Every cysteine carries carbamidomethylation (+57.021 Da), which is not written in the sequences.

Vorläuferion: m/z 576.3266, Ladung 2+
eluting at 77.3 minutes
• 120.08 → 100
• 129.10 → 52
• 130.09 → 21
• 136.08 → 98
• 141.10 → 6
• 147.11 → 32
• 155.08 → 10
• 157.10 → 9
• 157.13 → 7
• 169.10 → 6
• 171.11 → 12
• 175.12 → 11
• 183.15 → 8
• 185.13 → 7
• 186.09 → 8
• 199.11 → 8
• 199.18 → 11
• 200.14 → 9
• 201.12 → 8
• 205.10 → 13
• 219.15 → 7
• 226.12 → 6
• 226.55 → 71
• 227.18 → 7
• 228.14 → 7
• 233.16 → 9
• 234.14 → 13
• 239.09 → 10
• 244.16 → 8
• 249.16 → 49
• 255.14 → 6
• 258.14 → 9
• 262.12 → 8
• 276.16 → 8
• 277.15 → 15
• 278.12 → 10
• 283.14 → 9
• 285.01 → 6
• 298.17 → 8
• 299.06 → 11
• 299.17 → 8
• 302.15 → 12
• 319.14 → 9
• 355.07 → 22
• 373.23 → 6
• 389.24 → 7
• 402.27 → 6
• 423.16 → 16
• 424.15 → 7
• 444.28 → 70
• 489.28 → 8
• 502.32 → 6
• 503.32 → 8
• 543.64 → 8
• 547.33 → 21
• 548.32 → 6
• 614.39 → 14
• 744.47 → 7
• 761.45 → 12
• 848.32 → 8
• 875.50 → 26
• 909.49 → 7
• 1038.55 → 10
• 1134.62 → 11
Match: IYNFGLPLSK 99%
Modified residues: none | Calculated mass: 1150.6386 Da | Intensity explained: 55% | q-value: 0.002 | Protein: Diguanylate cyclase (GGDEF) domain-containing protein (Ferpe_0872, H9UBU3) | Organism: Fervidobacterium pennivorans | Precursor neutral mass: 1150.639 Da
Peaks accounted for:
• 120.08 → 100 "imm. F"
• 129.10 → 52 "y1-H2O"
• 130.09 → 21 "y1-NH3"
• 136.08 → 98 "imm. Y"
• 141.10 → 6 "none"
• 147.11 → 32 "y1"
• 155.08 → 10 "none"
• 157.10 → 9 "none"
• 157.13 → 7 "none"
• 169.10 → 6 "none"
• 171.11 → 12 "internal-GL"
• 175.12 → 11 "none"
• 183.15 → 8 "none"
• 185.13 → 7 "none"
• 186.09 → 8 "none"
• 199.11 → 8 "none"
• 199.18 → 11 "none"
• 200.14 → 9 "none"
• 201.12 → 8 "internal-LS"
• 205.10 → 13 "none"
• 219.15 → 7 "none"
• 226.12 → 6 "none"
• 226.55 → 71 "none"
• 227.18 → 7 "none"
• 228.14 → 7 "none"
• 233.16 → 9 "none"
• 234.14 → 13 "y2"
• 239.09 → 10 "none"
• 244.16 → 8 "none"
• 249.16 → 49 "a2"
• 255.14 → 6 "none"
• 258.14 → 9 "none"
• 262.12 → 8 "internal-NF"
• 276.16 → 8 "none"
• 277.15 → 15 "b2"
• 278.12 → 10 "internal-YN"
• 283.14 → 9 "none"
• 285.01 → 6 "none"
• 298.17 → 8 "internal-PLS"
• 299.06 → 11 "none"
• 299.17 → 8 "none"
• 302.15 → 12 "none"
• 319.14 → 9 "internal-NFG"
• 355.07 → 22 "none"
• 373.23 → 6 "none"
• 389.24 → 7 "none"
• 402.27 → 6 "none"
• 423.16 → 16 "none"
• 424.15 → 7 "none"
• 444.28 → 70 "y4"
• 489.28 → 8 "none"
• 502.32 → 6 "none"
• 503.32 → 8 "none"
• 543.64 → 8 "none"
• 547.33 → 21 "none"
• 548.32 → 6 "none"
• 614.39 → 14 "y6"
• 744.47 → 7 "none"
• 761.45 → 12 "y7"
• 848.32 → 8 "none"
• 875.50 → 26 "y8"
• 909.49 → 7 "none"
• 1038.55 → 10 "y9"
• 1134.62 → 11 "none"

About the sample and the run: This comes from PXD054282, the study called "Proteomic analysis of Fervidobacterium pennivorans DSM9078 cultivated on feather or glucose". Derived from Fervidobacterium pennivorans DSM 9078. Experimental condition: strain: DSM 9078; genome: CP003260. Protein digestion was performed with trypsin. Instrument of acquisition: Orbitrap Exploris 480.